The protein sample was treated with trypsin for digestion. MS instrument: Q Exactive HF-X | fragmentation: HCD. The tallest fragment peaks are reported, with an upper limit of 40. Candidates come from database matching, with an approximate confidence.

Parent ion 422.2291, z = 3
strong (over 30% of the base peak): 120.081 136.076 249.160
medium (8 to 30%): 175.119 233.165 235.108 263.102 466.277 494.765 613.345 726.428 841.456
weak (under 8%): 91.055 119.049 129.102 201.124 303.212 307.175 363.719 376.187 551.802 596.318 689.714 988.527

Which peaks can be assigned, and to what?
120.08 (F immonium), 136.08 (Y immonium), 175.12 (y1), 235.11 (int FD-CO), 249.16 (a2), 263.10 (int FD), 303.21 (y2), 307.18 (y4(2+)), 363.72 (y5(2+)), 376.19 (int IFD), 466.28 (y3), 494.77 (y7(2+)), 596.32 (y4-NH3), 613.35 (y4), 726.43 (y5), 841.46 (y6), 988.53 (y7)

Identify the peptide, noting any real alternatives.
1) YIFDLFYKR: firm, 99%

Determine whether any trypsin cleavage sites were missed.
missed=1; after K8.

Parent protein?
Protein BUD31 homolog (Bud31, Q6PGH1), residues 59 to 67.

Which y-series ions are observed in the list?
y1, y2, y3, y4, y5, y6 and y7.

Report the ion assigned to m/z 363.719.
That's y5(2+) at m/z 363.719, in other words the last 5 residues (LFYKR), charge 2+.